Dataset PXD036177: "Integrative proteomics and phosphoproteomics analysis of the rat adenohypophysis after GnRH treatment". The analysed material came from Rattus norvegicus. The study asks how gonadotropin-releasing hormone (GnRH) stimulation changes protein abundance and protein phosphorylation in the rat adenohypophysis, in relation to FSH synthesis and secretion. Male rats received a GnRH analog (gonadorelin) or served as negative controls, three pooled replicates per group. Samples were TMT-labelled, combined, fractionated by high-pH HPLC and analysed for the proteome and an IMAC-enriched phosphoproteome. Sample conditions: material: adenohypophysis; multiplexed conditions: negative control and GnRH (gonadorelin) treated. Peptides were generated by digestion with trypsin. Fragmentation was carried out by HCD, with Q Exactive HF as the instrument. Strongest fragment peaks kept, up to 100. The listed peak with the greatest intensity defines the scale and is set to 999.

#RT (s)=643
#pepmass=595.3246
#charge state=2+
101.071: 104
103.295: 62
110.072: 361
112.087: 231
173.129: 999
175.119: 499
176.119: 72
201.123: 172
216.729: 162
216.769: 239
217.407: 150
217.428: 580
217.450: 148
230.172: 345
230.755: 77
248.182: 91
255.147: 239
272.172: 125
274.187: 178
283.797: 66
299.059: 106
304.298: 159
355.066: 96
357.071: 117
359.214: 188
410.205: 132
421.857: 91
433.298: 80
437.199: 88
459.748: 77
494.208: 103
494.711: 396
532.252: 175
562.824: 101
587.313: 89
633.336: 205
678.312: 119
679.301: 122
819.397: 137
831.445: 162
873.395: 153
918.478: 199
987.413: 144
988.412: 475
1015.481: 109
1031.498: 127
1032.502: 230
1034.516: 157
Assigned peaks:
mz,ion
175.119,y1
110.072,imm(H)
230.172,cleaved tag
255.147,y2-NH3
112.087,imm(R-NH3)
633.336,b3
918.478,b5
359.214,b1
831.445,y6
819.397,b4
410.205,b4²⁺
272.172,y2
459.748,b5²⁺
Leading candidate: (+229.16)-EHHWVPR
Reliability: 95%
Formula: C52[13C]4H81N16[15N]O12
Calculated mass: 1188.6355 Da
Error: -0.7 ppm
Backbone bonds with an ion: 5 of 6
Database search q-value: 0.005
Neutral mass: 1188.635 Da
Residues the ladder does not order: none